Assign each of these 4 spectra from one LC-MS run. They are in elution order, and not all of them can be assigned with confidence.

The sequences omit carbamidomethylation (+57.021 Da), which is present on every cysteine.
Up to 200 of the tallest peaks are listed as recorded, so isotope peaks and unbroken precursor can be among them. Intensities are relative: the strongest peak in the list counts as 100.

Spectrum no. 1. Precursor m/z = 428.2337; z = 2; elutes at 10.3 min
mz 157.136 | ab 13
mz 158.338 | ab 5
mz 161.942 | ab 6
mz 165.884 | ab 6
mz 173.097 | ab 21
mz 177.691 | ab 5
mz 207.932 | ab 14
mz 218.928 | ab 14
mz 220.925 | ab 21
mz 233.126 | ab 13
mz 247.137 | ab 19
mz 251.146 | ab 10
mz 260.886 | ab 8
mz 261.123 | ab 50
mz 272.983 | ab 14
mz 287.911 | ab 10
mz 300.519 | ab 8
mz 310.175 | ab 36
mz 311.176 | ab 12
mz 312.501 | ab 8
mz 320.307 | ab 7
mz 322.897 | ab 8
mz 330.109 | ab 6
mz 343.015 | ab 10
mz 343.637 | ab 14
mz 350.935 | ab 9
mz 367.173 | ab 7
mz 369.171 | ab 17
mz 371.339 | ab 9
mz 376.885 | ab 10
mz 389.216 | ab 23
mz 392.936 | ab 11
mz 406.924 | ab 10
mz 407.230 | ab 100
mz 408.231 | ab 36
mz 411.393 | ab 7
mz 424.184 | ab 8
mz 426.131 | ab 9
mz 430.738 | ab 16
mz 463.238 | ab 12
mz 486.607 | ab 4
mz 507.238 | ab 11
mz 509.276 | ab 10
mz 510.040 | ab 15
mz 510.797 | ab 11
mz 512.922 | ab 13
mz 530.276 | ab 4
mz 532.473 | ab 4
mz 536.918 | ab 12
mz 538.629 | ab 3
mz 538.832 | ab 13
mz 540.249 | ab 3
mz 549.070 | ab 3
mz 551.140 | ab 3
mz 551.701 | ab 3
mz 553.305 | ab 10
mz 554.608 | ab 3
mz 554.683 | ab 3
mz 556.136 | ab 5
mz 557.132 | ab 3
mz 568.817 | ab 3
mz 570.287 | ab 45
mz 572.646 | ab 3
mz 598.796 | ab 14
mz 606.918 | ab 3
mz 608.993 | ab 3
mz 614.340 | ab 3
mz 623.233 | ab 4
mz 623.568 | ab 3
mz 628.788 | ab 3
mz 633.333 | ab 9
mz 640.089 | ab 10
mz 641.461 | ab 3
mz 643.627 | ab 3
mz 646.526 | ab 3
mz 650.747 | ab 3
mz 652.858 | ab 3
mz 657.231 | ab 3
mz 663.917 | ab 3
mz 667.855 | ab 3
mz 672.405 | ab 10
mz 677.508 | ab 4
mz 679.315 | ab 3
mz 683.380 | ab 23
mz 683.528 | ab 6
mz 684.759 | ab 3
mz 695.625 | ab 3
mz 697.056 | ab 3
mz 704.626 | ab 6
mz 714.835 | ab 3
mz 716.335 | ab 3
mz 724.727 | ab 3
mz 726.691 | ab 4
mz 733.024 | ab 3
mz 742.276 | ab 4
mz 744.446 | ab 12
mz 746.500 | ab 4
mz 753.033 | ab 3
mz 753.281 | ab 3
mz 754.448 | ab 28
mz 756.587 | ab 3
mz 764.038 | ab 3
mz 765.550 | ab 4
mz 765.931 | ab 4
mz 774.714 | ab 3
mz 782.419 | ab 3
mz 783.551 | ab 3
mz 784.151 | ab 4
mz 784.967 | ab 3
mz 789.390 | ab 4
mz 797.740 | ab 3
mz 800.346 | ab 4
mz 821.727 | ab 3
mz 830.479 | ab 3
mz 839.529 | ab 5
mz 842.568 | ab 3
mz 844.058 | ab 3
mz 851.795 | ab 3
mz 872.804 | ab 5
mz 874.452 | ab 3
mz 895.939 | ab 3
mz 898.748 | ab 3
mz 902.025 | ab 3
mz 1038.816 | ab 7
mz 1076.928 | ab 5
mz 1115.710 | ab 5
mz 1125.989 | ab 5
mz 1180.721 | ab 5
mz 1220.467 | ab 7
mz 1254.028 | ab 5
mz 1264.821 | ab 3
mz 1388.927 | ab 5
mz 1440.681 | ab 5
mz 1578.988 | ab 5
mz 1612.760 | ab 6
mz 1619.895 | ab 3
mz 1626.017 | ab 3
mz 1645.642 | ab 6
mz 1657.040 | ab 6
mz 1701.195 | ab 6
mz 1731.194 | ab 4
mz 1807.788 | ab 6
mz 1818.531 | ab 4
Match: TALYPYK
Reliability: 70%
Runners-up: none
Peaks accounted for:
y2	310.175
y2 M+1	311.176
y3-H2O	389.216
y3	407.230
y3 M+1	408.231
y4	570.287
y5	683.380

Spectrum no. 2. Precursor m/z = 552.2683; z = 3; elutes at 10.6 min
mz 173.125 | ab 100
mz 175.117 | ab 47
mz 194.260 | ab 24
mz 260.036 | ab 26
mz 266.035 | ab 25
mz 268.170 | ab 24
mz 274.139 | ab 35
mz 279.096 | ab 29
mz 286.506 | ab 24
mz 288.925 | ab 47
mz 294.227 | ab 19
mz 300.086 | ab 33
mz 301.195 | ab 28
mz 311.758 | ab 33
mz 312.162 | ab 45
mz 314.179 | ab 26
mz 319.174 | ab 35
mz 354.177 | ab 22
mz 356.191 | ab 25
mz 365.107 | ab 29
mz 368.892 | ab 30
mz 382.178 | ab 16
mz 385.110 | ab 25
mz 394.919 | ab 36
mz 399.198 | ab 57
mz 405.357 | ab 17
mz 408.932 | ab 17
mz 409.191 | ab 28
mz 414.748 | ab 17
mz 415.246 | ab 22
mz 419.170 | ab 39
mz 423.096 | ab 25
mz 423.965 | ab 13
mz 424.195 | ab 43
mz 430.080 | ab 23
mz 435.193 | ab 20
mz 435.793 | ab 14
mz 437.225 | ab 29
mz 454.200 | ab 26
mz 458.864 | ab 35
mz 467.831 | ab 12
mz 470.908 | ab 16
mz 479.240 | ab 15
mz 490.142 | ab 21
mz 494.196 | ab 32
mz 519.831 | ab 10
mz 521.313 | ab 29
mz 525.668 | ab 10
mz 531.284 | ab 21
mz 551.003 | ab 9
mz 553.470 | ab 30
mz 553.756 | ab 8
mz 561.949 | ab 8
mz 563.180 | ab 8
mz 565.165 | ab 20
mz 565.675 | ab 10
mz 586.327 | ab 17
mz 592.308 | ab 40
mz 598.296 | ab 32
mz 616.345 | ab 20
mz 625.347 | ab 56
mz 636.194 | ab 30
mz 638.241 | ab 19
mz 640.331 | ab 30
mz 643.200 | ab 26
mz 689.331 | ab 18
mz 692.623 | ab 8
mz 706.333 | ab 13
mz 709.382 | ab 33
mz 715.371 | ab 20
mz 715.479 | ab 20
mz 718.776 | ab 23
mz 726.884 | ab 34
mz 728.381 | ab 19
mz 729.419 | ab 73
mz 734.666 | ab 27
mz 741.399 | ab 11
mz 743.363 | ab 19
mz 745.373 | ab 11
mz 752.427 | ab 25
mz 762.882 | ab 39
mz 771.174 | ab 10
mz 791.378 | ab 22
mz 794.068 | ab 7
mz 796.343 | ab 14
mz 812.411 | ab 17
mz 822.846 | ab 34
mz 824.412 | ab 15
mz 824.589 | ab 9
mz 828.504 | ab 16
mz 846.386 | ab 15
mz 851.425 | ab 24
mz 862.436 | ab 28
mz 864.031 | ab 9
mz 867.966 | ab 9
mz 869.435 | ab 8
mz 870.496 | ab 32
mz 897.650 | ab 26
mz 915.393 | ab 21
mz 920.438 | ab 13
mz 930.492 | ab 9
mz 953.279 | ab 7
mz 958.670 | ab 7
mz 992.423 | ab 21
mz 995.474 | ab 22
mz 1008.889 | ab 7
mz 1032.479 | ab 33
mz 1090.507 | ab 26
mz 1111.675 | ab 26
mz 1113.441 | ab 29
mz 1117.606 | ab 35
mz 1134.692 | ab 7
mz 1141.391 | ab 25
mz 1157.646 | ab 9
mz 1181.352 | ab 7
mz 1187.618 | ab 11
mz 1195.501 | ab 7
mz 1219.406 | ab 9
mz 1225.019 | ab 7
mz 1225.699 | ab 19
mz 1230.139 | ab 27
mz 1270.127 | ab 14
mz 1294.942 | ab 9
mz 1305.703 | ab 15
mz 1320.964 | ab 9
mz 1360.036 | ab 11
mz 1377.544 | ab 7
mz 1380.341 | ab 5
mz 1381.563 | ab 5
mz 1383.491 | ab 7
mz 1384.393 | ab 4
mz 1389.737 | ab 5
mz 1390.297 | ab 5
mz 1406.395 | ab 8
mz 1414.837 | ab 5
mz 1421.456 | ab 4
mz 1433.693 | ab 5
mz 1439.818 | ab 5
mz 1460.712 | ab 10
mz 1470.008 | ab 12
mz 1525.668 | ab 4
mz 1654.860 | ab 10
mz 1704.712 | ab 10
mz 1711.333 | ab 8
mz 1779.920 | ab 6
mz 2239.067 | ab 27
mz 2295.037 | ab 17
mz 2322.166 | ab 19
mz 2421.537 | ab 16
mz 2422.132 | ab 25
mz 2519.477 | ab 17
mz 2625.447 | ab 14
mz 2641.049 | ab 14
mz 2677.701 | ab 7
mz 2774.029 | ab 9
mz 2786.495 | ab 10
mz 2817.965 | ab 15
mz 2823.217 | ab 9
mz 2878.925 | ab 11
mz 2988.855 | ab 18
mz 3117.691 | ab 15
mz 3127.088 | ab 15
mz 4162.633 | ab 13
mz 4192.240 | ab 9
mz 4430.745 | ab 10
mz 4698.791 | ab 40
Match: not identified

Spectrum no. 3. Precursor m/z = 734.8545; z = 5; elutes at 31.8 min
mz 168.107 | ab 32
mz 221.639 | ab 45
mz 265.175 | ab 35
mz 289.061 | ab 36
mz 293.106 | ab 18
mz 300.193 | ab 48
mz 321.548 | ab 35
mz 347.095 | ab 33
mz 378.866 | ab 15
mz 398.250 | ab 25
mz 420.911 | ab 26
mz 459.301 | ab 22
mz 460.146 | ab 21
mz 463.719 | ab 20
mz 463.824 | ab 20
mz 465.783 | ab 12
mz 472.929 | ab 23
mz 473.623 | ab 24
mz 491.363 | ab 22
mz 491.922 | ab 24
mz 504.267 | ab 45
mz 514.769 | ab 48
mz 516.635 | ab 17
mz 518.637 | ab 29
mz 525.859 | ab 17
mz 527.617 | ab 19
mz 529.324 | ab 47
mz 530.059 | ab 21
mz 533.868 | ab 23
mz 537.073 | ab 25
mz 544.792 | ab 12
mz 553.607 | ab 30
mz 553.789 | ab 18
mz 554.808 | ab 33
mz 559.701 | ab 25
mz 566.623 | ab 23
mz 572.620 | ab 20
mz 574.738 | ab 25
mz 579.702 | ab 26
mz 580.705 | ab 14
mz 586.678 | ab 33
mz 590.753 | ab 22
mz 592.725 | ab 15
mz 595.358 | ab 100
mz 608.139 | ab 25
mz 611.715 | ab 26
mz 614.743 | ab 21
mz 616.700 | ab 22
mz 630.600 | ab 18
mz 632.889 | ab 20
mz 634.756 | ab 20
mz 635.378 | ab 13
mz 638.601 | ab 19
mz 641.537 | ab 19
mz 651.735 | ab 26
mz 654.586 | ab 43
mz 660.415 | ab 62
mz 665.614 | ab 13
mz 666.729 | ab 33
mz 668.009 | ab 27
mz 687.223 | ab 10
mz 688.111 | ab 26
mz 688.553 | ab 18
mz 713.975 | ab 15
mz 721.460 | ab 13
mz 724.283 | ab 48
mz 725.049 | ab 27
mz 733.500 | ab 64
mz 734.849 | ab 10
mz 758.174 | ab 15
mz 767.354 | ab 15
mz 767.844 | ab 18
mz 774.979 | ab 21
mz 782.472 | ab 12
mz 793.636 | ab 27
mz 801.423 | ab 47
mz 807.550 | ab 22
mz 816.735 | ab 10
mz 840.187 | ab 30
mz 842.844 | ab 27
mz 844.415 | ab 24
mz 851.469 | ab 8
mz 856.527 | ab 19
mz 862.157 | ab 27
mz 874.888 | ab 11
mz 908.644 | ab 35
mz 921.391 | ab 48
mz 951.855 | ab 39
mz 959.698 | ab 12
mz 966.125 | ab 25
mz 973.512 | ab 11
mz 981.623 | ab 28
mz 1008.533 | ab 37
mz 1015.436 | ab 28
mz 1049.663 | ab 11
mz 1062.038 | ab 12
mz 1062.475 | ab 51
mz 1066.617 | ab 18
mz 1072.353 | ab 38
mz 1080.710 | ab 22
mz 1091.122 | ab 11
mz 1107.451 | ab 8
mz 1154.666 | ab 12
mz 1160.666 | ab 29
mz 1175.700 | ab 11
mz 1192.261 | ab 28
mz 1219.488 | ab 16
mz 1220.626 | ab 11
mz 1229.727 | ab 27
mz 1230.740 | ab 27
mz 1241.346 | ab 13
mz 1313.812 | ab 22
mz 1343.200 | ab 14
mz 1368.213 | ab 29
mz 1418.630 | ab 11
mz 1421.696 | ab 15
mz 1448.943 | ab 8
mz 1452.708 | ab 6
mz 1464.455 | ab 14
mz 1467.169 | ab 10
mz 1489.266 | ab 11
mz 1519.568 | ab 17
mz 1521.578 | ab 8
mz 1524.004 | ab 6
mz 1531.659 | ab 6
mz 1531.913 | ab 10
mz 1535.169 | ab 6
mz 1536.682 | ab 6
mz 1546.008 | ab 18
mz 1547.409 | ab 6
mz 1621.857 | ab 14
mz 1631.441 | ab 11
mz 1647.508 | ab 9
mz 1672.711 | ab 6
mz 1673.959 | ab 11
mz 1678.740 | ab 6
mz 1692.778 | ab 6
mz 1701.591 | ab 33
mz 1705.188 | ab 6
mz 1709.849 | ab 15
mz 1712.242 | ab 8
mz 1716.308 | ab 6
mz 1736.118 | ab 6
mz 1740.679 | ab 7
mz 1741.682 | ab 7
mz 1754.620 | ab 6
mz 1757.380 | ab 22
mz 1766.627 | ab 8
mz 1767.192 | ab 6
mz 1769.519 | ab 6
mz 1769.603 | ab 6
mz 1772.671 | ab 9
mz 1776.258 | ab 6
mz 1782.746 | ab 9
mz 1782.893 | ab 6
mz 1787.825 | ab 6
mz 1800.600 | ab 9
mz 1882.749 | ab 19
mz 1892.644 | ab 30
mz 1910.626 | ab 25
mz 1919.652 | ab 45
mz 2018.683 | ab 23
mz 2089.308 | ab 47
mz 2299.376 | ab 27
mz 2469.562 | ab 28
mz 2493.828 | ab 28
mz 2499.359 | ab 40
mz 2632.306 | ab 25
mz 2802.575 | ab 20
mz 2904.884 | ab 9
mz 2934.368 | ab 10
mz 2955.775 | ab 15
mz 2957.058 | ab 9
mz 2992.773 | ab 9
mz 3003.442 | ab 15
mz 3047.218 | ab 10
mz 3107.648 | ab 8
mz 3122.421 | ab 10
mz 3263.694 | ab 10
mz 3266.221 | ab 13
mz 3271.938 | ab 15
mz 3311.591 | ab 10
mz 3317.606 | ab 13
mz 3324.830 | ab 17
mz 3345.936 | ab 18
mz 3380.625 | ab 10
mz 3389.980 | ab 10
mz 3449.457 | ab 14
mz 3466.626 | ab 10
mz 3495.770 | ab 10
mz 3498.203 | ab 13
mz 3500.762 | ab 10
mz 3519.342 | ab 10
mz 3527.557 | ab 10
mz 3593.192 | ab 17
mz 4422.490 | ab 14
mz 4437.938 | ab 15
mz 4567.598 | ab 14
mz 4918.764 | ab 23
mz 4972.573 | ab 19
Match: no confident match

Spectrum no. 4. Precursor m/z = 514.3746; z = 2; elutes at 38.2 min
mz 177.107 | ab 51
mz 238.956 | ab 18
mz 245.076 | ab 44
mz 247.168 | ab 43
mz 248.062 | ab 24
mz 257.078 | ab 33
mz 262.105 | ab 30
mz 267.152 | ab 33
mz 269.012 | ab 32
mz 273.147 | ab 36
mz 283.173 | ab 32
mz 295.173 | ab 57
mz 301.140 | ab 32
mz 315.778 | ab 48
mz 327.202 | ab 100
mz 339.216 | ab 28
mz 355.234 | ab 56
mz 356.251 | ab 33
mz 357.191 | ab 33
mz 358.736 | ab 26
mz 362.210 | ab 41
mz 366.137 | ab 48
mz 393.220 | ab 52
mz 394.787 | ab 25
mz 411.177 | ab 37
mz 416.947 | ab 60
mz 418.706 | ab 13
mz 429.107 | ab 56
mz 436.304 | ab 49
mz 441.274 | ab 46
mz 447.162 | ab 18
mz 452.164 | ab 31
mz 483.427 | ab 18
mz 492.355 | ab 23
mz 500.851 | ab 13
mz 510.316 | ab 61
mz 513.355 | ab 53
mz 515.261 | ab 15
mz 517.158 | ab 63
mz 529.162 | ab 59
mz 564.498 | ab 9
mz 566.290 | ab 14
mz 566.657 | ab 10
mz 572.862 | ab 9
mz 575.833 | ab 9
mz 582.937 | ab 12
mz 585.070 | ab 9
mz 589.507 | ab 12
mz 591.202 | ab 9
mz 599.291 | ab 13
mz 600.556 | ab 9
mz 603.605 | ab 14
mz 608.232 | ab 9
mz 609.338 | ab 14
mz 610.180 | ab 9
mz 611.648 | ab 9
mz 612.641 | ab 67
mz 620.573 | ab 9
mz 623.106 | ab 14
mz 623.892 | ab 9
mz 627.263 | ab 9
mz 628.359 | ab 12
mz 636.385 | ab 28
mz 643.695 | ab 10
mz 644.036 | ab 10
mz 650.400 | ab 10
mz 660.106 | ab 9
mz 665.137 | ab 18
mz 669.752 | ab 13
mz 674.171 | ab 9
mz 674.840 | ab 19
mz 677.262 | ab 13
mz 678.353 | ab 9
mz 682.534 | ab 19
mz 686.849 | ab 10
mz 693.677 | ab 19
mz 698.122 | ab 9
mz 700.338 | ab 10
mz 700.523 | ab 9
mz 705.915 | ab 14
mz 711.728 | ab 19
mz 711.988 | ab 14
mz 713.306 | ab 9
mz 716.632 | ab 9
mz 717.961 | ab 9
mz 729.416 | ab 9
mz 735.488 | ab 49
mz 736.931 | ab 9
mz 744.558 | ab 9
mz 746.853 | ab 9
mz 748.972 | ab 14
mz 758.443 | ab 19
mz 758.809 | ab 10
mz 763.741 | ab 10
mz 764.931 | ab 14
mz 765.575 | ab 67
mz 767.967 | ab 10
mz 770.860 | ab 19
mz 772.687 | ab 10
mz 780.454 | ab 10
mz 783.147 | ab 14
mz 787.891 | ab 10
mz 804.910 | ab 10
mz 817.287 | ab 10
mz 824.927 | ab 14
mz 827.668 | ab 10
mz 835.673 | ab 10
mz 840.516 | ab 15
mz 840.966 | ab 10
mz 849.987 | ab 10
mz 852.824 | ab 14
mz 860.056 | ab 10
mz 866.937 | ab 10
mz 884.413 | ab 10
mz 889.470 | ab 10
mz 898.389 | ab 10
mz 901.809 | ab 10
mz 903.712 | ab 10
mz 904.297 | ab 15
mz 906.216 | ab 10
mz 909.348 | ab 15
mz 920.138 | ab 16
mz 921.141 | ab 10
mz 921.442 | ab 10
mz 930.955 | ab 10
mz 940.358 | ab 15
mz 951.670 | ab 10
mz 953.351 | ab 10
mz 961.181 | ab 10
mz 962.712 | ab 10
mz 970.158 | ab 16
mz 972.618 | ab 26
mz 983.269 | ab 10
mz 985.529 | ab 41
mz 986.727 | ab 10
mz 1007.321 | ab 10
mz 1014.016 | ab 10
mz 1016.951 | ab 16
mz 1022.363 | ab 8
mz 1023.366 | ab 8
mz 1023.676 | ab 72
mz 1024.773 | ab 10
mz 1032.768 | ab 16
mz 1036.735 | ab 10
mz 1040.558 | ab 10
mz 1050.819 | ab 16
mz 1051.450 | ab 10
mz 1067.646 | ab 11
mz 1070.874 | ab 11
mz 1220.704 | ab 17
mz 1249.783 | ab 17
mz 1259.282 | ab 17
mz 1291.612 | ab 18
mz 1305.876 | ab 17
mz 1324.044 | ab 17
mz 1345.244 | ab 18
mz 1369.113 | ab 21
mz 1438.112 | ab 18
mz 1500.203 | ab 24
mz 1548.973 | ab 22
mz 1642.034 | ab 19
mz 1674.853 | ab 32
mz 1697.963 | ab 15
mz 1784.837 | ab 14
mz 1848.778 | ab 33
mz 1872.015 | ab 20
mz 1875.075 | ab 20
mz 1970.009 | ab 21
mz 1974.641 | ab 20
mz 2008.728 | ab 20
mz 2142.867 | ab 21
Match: no peptide assigned

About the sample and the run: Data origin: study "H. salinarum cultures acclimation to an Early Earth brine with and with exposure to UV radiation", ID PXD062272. Source species: Halobacterium salinarum NRC-1. Cell envelopes isolated by ultracentrifugation and sucrose gradient; proteins isolated by methanol/chloroform/water extraction, then reduced, alkylated, trypsin-digested and C18-desalted; reversed-phase UHPLC on ESI-Q-TOF (maXis II), positive mode, data-dependent MS/MS. Digestion of the proteins employed trypsin. The measurements were made on maXis.